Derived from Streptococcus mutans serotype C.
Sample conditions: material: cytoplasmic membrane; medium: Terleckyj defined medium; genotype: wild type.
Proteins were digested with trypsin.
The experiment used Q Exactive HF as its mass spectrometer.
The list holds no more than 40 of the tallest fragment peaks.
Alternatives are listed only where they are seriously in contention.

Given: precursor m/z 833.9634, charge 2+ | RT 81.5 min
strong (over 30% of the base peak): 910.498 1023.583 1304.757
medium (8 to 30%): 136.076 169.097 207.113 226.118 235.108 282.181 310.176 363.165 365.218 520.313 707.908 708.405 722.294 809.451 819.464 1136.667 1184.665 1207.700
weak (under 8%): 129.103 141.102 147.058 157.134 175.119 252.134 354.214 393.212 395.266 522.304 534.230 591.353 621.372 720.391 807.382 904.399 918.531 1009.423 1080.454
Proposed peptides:
- YAQPAILTTSVAIYR | 99%
Calculated monoisotopic mass: 1665.9090 Da
Error: +1.9 ppm
Cleavages seen: 11 of 14
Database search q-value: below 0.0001
Protein match: Malonyl CoA-acyl carrier protein transacylase (fabD, Q8CWW8)
Protein positions: 60-74
Protein's organism: Streptococcus mutans
Precursor neutral mass: 1665.912 Da
Ions assigned:
175.119  y1
522.304  y4
621.372  y5
708.405  y6
809.451  y7
910.498  y8
1023.583  y9
1136.667  y10
1207.700  y11
1304.757  y12
235.108  b2
363.165  b3
707.908  y13-H2O²⁺
207.113  a2
141.102  int(PA-CO)
169.097  int(PA)
226.118  int(QP)
282.181  int(PAI)
395.266  int(PAIL)
136.076  immonium Y